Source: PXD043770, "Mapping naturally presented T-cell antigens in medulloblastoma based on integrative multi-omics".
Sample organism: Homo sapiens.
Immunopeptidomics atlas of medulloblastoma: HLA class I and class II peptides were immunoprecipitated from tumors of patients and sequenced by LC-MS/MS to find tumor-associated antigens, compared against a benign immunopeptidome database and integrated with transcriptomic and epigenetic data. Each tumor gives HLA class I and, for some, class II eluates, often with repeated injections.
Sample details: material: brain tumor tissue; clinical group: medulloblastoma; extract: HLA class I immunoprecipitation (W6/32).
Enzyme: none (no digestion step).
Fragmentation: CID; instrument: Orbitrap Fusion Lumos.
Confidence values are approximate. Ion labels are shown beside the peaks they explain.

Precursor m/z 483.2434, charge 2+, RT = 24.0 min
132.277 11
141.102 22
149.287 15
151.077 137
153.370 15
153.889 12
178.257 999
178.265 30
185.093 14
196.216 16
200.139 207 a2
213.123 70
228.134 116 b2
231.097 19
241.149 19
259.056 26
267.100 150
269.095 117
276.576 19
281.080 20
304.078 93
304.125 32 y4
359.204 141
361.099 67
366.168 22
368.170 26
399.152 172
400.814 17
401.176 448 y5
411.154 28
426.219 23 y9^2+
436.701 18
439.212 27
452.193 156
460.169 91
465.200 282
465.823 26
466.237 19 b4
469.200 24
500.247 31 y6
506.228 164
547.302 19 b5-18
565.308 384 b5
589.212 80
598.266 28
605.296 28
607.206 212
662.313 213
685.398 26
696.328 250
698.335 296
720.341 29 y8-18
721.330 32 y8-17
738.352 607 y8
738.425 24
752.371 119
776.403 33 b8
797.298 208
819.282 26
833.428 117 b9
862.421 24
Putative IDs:
  NITHVPGGGN (very high, 99%)
Modified residues: none
Theoretical neutral mass: 964.4726 Da
Bonds covered: 7 of 9
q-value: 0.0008
From protein: Microtubule-associated protein tau (MAPT, P10636)
Neutral mass: 964.472 Da
Residues the ladder does not order: T3-H4